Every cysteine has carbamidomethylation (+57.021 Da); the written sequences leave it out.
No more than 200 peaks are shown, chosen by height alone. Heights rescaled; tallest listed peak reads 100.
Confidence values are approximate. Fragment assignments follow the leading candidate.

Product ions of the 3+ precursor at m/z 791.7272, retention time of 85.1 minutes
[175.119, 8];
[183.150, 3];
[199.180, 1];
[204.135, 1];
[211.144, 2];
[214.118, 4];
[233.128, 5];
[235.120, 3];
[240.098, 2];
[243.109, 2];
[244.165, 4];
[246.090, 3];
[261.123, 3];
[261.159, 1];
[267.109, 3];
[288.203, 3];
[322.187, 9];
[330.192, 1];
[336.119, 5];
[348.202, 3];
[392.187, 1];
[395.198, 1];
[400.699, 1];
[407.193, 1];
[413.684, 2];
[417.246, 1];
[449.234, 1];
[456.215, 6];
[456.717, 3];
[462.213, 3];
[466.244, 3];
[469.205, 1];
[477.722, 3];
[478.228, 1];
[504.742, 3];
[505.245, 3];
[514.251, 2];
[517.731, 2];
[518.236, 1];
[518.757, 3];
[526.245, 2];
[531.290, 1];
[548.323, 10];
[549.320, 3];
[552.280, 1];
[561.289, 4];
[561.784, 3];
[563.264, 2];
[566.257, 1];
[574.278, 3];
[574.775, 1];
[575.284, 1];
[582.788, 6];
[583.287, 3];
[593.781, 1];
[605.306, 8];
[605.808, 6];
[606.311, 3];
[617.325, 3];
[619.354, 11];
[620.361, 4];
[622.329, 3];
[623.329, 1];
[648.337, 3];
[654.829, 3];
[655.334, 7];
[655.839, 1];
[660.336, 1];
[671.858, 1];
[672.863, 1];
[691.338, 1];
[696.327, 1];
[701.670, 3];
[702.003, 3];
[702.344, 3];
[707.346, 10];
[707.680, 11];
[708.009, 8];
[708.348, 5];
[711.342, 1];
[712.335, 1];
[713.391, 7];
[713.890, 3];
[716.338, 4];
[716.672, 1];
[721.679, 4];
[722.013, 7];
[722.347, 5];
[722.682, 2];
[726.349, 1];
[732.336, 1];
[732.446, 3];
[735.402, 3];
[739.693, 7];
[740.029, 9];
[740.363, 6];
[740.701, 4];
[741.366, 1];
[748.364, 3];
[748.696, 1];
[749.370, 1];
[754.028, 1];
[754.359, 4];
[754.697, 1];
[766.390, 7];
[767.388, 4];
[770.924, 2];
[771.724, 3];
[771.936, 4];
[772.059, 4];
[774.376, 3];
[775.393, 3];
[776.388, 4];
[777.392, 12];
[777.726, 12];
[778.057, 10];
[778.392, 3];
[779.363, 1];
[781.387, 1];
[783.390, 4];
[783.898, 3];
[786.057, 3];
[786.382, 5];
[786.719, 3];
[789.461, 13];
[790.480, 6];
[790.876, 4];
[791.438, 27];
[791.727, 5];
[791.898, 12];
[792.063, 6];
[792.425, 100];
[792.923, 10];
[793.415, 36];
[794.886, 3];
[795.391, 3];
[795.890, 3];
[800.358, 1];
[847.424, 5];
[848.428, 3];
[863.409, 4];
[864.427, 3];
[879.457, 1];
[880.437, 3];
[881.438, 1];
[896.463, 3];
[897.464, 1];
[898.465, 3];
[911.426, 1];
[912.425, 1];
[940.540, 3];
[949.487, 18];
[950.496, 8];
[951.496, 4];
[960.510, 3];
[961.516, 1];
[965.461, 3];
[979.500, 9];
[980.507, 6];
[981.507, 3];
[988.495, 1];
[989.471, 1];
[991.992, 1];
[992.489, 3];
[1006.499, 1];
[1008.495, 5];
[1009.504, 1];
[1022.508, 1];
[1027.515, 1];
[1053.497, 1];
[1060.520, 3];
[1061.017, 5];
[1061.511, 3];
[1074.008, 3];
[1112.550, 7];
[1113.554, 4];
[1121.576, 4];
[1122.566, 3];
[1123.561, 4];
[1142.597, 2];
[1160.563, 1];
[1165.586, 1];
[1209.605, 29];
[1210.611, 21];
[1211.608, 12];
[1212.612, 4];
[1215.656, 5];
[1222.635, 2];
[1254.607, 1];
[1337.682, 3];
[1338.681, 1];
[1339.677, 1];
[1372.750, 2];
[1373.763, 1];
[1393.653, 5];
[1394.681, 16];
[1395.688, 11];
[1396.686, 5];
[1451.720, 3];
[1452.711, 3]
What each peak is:
* 175.119 = y1
* 288.203 = y2
* 548.323 = y4
* 619.354 = y5
* 732.446 = y6
* 789.461 = y7
* 949.487 = y8
* 1112.550 = y9
* 1209.605 = y10
* 605.306 = y10 2+
* 1337.682 = y11
* 1451.720 = y12
* 726.349 = y12 2+
* 794.886 = y13 2+
* 863.409 = y14 2+
* 991.992 = y16 2+
* 1060.520 = y17 2+
* 707.346 = y17 3+
* 739.693 = y18 3+
* 648.337 = b5
* 518.757 = b8 2+
* 582.788 = b9 2+
* 531.290 = y4-NH3
* 574.278 = b9-NH3 2+
* 786.057 = precursor-NH3 3+
* 791.727 = precursor 3+
* 574.775 = b9-NH3 2+ 13C
* 583.287 = b9 2+ 13C
* 605.808 = y10 2+ 13C
* 606.311 = y10 2+ 13C2
* 620.361 = y5 13C
* 707.680 = y17 3+ 13C
* 708.009 = y17 3+ 13C2
* 708.348 = y17 3+ 13C3
* 740.029 = y18 3+ 13C
* 740.363 = y18 3+ 13C2
* 740.701 = y18 3+ 13C3
* 792.063 = precursor 3+ 13C
* 795.391 = y13 2+ 13C
* 795.890 = y13 2+ 13C2
* 950.496 = y8 13C
* 951.496 = y8 13C2
* 992.489 = y16 2+ 13C
* 1061.017 = y17 2+ 13C
* 1061.511 = y17 2+ 13C2
* 1113.554 = y9 13C
* 1210.611 = y10 13C
* 1211.608 = y10 13C2
* 1212.612 = y10 13C3
* 1338.681 = y11 13C
* 1339.677 = y11 13C2
* 1452.711 = y12 13C
Rank 1: (+43.01)-LPHEKHHNQPYCGIAPYIR
Confidence: very high, 98%
Next best: none
Modified residues: carbamylation on the N-terminus
Monoisotopic mass: 2372.1597 Da
Matched intensity: 33%
Protein: U1 small nuclear ribonucleoprotein 70 kDa (SNRNP70, P08621)
Location: 28-46
Species: Homo sapiens
Order not fixed by the main ion series: E4-K5, P16-Y17

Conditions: The sample was obtained from Homo sapiens. Recorded for this sample: strain: LoVo. The protein sample was treated with trypsin for digestion. These are HCD spectra.